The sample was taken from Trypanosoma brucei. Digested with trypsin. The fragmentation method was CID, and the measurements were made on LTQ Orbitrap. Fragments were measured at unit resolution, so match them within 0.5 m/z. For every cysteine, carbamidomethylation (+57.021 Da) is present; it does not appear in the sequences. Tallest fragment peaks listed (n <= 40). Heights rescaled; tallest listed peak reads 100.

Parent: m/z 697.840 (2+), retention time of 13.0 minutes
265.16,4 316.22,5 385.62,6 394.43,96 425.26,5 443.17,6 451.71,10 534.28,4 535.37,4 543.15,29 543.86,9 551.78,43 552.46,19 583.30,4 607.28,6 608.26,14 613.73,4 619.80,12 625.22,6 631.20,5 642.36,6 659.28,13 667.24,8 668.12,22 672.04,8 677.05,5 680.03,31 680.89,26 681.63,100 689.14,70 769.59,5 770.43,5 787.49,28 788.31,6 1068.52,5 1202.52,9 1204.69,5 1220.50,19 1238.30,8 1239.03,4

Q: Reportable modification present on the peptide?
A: No reportable modification.

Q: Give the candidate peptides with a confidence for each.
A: YEAEDKAQRER
ID confidence: 99%

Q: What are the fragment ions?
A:
- 659.28: y5
- 787.49: y6
- 394.43: y6²⁺
- 451.71: y7²⁺
- 551.78: y9²⁺
- 608.26: b5
- 1220.50: b10
- 642.36: y5-NH3
- 769.59: y6-H2O
- 770.43: y6-NH3
- 607.28: y10-H2O²⁺
- 1202.52: b10-H2O
- 265.16: a2
- 689.14: p-H2O²⁺
- 788.31: y6+i

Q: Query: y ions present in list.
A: y5, y6, y7 and y9.